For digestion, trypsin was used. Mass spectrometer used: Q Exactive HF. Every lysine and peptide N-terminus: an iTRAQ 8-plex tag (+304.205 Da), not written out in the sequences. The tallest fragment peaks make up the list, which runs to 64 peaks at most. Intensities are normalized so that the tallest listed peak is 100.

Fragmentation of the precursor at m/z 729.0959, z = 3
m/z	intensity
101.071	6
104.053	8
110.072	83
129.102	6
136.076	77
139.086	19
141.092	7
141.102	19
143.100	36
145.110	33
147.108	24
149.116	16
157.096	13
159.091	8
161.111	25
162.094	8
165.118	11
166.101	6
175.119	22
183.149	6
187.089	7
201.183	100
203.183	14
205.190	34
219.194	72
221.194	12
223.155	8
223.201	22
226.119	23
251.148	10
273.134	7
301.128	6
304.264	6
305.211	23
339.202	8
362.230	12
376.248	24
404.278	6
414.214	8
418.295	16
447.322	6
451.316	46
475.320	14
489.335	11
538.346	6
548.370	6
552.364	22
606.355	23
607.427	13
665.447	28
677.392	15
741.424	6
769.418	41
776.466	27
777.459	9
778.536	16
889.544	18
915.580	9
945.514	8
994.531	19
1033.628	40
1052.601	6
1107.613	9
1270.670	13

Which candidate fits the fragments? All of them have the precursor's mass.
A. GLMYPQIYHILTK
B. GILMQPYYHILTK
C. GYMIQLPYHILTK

Option: A; peptide: GLMYPQIYHILTK. Looking at matched b and y ions, we get 12 for A, 9 for B and 9 for C.

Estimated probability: 0.99
Peak assignments: y1 451.316 | y2 552.364 | y3 665.447 | y4 778.536 | y5 915.580 | b1 362.230 | b2 475.320 | b3 606.355 | b4 769.418 | b6 994.531 | b7 1107.613 | b8 1270.670 | a2 447.322 | a4 741.424 | int. PQI 339.202 | int. IYH 414.214 | imm Q 101.071 | imm M 104.053 | imm H 110.072 | imm Y 136.076 | cleaved tag 305.211